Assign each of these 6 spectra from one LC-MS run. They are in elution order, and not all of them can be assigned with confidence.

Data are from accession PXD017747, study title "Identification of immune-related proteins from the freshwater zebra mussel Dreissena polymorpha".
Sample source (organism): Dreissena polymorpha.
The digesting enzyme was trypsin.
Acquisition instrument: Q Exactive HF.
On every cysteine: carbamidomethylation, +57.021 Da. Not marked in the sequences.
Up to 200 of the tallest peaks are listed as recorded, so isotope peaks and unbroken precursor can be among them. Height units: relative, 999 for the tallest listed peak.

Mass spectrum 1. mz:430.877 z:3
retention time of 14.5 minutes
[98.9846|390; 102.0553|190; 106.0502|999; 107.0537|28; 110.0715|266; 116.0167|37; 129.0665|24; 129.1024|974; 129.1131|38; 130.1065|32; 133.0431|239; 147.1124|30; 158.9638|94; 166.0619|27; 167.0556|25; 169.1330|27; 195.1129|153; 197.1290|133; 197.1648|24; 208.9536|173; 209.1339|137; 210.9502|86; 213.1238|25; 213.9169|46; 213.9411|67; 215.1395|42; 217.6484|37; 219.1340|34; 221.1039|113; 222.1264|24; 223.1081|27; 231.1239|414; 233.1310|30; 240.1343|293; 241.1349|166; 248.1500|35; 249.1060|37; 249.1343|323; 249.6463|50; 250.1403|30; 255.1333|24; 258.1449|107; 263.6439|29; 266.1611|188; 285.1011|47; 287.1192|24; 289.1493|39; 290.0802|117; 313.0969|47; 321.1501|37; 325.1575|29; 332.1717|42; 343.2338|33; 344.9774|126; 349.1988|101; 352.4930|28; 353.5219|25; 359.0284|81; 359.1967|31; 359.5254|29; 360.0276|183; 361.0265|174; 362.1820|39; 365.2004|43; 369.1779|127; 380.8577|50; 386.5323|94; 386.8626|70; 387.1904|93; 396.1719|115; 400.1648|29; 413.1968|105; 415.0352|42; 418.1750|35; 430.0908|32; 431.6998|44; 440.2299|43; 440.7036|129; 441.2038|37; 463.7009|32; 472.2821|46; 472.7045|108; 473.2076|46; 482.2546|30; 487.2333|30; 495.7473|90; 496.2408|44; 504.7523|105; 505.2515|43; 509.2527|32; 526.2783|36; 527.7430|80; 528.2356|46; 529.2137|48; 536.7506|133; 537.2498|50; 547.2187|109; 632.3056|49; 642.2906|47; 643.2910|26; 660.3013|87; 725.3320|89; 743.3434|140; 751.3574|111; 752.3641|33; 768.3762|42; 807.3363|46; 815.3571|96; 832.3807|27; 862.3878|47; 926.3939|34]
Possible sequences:
* KHM(+15.99)LCEKEIS: confident, 99%
Fragment ions: 102.0553 imm E, 106.0502 y(1)+, 107.0537 y(1)+ isotope, 110.0715 imm H, 133.0431 imm C(cam), 219.1340 y(2)+, 248.1500 b(2)-H2O+, 249.1343 b(2)-NH3+, 250.1403 b(2)-NH3+ isotope, 255.1333 b(4)-NH3++, 263.6439 b(4)++, 266.1611 b(2)+, 349.1988 b(3)-CH4SO+, 369.1779 internal EKE-H2O, 387.1904 internal EKE, 396.1719 b(3)-NH3+, 400.1648 internal CEK-H2O, 413.1968 b(3)+, 418.1750 internal CEK, 509.2527 b(4)-NH3+, 526.2783 b(4)+, 527.7430 b(8)-H2O++, 528.2356 b(8)-NH3++, 536.7506 b(8)++, 537.2498 b(8)++ isotope, 547.2187 internal CEKE, 751.3574 b(6)-CH4SO+, 752.3641 b(6)-CH4SO+ isotope, 815.3571 b(6)+

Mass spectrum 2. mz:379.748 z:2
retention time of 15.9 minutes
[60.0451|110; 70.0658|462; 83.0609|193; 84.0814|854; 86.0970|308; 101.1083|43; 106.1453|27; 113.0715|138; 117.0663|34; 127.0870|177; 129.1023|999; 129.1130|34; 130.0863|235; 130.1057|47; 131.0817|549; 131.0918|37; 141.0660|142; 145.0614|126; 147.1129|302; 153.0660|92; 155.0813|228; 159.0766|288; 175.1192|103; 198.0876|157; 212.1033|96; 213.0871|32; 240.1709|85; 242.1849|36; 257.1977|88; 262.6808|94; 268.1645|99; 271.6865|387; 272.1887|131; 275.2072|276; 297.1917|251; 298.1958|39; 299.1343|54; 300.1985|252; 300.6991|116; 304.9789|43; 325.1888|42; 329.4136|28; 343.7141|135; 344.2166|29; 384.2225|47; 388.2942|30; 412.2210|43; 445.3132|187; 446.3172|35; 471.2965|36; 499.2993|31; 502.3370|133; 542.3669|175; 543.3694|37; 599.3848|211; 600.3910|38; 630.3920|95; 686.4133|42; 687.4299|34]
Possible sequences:
* KGANLKK: probable, 85%
Fragment ions: 84.0814 imm K-NH3, 86.0970 imm L/I, 101.1083 a(1)+, 129.1023 y(1)-H2O+, 130.0863 y(1)-NH3+, 130.1057 y(1)-H2O+ isotope, 147.1129 y(1)+, 257.1977 y(2)-H2O+, 275.2072 y(2)+, 388.2942 y(3)+, 502.3370 y(4)+, 630.3920 y(6)+

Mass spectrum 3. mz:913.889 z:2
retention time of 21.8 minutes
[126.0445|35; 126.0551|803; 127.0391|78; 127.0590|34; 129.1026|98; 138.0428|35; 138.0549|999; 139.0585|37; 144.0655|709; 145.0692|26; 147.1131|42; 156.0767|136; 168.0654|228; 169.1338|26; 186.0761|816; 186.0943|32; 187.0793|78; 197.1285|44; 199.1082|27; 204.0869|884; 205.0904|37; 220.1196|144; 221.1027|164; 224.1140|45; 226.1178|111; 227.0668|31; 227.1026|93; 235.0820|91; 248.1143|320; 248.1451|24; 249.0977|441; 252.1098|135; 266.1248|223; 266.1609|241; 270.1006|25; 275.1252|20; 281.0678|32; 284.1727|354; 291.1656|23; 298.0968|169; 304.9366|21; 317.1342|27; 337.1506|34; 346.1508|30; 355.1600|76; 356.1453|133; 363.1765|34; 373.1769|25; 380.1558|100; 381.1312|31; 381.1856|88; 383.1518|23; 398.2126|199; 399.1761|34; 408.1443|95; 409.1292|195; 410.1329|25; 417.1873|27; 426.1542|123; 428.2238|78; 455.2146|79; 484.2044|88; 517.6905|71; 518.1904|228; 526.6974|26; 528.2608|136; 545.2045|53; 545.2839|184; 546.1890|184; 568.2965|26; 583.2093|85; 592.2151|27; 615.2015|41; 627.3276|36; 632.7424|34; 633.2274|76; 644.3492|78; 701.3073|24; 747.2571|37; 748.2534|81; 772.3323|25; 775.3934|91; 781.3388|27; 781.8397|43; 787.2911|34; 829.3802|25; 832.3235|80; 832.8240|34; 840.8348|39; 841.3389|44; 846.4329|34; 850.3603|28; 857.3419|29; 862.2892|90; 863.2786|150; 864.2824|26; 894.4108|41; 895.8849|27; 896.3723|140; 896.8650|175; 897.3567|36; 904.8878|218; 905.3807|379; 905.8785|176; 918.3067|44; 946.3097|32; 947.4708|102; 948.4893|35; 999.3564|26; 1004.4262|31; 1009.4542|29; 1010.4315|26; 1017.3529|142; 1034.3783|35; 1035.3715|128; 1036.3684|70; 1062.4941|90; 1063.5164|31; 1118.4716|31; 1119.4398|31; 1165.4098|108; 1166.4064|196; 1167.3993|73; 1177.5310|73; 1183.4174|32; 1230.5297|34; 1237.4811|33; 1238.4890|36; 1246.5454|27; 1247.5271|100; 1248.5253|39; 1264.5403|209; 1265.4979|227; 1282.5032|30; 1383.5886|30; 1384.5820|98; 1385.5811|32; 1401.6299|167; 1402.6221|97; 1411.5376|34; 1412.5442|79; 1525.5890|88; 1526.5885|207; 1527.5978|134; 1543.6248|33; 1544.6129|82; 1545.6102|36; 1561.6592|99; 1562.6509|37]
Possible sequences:
* QHCHSDDTAMVFNHK: confident, 99%
Fragment ions: 129.1026 y(1)-H2O+, 147.1131 y(1)+, 224.1140 internal NH-CO, 248.1143 b(2)-H2O+, 249.0977 b(2)-NH3+, 252.1098 internal NH, 266.1248 b(2)+, 266.1609 y(2)-H2O+, 270.1006 internal HC-CO, 284.1727 y(2)+, 298.0968 internal HC, 381.1856 y(3)-NH3+, 398.2126 y(3)+, 399.1761 internal FNH, 408.1443 b(3)-H2O+, 409.1292 b(3)-NH3+, 410.1329 b(3)-NH3+ isotope, 426.1542 b(3)+, 517.6905 b(9)-H2O++, 518.1904 b(9)-NH3++, 526.6974 b(9)++, 528.2608 y(4)-NH3+, 545.2045 b(4)-H2O+, 545.2839 y(4)+, 546.1890 b(4)-NH3+, 583.2093 b(10)-H2O++, 592.2151 b(10)++, 627.3276 y(5)-NH3+, 632.7424 b(11)-H2O++, 633.2274 b(5)-NH3+, 644.3492 y(5)+, 701.3073 y(12)++, 747.2571 b(6)-H2O+, 748.2534 b(6)-NH3+, 772.3323 y(13)-H2O++, 775.3934 y(6)+, 781.3388 y(13)++, 781.8397 y(13)++ isotope, 832.3235 b(14)-NH3++, 832.8240 b(14)-NH3++ isotope, 840.8348 b(14)++, 841.3389 b(14)++ isotope, 846.4329 y(7)+, 862.2892 b(7)-H2O+, 863.2786 b(7)-NH3+, 864.2824 b(7)-NH3+ isotope, 904.8878 prec-H2O++, 905.3807 prec-NH3++, 905.8785 prec-NH3++ isotope, 947.4708 y(8)+, 1034.3783 b(9)-H2O+, 1035.3715 b(9)-NH3+, 1036.3684 b(9)-NH3+ isotope, 1062.4941 y(9)+, 1165.4098 b(10)-H2O+, 1166.4064 b(10)-NH3+, 1177.5310 y(10)+, 1183.4174 b(10)+, 1246.5454 y(11)-H2O+, 1247.5271 y(11)-NH3+, 1248.5253 y(11)-NH3+ isotope, 1264.5403 y(11)+, 1282.5032 b(11)+, 1383.5886 y(12)-H2O+, 1384.5820 y(12)-NH3+, 1385.5811 y(12)-NH3+ isotope, 1401.6299 y(12)+, 1402.6221 y(12)+ isotope, 1411.5376 b(12)-H2O+, 1412.5442 b(12)-NH3+, 1525.5890 b(13)-H2O+, 1526.5885 b(13)-NH3+, 1527.5978 b(13)-NH3+ isotope, 1543.6248 b(13)+, 1544.6129 y(13)-NH3+, 1545.6102 y(13)-NH3+ isotope, 1561.6592 y(13)+, 1562.6509 y(13)+ isotope

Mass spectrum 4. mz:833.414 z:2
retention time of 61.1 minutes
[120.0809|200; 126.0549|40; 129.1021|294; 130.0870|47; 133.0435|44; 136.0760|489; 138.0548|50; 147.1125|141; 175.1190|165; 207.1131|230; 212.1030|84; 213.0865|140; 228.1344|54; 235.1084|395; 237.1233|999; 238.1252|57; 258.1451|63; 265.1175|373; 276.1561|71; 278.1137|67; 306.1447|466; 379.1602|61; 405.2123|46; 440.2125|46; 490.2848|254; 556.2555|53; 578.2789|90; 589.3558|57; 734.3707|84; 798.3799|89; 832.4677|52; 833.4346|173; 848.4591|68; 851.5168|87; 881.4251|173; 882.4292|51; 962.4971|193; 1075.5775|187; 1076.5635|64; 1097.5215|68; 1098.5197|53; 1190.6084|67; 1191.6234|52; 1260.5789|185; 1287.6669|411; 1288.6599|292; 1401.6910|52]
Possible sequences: none found

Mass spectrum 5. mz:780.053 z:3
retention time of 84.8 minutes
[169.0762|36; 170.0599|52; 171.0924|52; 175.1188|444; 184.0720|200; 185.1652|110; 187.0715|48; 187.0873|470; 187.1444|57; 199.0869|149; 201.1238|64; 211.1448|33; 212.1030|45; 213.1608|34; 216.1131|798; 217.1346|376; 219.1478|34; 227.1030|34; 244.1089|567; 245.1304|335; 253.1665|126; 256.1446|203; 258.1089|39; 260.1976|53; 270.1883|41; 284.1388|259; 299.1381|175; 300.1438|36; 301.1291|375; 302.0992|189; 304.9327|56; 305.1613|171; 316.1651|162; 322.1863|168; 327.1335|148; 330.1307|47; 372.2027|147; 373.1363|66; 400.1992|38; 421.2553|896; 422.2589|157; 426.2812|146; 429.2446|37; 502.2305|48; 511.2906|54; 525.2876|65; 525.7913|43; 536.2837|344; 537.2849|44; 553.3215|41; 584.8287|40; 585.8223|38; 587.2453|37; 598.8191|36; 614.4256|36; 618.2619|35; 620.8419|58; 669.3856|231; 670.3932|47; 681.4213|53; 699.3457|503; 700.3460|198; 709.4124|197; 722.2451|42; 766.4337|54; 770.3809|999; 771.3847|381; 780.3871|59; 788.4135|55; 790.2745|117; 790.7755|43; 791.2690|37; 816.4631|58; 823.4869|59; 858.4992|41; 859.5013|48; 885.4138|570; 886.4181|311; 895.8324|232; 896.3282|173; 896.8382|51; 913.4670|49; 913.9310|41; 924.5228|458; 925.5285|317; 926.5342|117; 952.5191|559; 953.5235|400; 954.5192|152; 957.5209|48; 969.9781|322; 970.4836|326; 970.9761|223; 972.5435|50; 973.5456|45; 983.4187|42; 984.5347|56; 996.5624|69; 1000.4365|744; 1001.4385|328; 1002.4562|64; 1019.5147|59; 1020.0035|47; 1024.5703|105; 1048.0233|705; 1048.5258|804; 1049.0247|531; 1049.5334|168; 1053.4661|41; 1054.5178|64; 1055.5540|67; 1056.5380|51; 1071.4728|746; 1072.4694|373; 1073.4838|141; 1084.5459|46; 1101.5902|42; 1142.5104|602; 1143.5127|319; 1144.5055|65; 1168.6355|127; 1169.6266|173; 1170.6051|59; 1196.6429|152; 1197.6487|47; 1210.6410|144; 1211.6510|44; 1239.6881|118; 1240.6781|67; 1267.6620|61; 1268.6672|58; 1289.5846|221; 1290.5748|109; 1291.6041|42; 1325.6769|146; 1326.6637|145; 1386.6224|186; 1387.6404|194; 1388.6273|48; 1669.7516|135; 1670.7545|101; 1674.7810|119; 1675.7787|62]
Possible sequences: no reliable match

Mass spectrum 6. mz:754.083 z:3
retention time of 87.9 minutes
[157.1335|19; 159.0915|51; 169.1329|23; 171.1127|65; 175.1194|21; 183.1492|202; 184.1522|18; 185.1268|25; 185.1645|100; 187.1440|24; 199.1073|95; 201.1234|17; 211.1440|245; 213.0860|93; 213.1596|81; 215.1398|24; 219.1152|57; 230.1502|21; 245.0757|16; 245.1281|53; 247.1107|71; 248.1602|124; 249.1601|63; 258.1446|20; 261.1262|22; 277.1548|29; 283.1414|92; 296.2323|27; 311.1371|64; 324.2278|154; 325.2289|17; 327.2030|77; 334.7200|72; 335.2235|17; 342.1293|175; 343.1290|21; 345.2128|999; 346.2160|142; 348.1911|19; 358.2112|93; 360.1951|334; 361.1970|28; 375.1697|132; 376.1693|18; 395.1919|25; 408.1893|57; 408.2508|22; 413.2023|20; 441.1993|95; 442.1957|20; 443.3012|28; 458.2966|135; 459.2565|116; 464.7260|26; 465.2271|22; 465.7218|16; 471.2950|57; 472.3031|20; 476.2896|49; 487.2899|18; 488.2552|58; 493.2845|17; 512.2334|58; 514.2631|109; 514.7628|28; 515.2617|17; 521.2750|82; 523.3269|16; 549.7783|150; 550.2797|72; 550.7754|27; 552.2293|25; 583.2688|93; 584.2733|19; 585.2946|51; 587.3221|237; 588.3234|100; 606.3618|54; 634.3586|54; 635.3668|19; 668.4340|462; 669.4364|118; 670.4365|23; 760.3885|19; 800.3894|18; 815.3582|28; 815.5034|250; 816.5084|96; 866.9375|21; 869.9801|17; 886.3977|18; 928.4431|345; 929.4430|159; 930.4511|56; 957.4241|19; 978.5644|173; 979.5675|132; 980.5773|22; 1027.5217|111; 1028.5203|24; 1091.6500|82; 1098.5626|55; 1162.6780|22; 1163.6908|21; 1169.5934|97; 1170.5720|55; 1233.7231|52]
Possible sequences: unknown